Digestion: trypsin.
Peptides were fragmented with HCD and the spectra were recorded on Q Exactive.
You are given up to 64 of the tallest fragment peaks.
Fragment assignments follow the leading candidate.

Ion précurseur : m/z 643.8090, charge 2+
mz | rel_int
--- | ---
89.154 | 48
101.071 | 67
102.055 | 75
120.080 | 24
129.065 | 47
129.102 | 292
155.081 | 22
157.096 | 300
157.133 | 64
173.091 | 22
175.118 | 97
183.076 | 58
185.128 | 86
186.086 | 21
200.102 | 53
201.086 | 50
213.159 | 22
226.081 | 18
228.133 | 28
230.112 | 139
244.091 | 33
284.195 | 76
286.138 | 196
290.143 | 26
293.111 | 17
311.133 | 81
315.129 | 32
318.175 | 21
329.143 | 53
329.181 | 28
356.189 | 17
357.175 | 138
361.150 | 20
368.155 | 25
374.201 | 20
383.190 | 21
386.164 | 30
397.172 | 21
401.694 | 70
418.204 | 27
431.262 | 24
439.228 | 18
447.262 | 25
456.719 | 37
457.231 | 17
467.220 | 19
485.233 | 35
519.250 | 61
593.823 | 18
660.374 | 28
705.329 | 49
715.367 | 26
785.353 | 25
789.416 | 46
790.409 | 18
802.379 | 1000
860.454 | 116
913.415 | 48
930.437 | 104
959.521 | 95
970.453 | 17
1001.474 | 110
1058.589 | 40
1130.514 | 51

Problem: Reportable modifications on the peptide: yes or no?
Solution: Nope.

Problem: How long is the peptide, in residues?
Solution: Its length is 11 residues.

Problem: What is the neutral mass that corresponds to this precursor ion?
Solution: 1285.603 Da. Working: subtract the proton mass 1.00728 from the m/z, then multiply by 2.

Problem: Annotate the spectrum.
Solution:
101.071,immonium Q
102.055,immonium E
129.102,a2
157.096,b2
173.091,int EA-CO
175.118,y1
183.076,int EA-H2O
200.102,int AQ
201.086,int EA
230.112,int TQ
244.091,int QD
286.138,b3
290.143,y2
311.133,int EAQ-H2O
329.143,int EAQ
329.181,a4
357.175,b4
401.694,y6^2
418.204,y3
456.719,y7-H2O^2
467.220,b5-H2O
485.233,b5
519.250,y4
705.329,y5
785.353,y6-NH3
802.379,y6
913.415,y7-NH3
930.437,y7
1001.474,y8
1130.514,y9

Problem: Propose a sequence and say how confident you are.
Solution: GVEAQPWTQDR
ID confidence: 0.99

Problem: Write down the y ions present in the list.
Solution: y1, y2, y3, y4, y5, y6, y7, y8 and y9.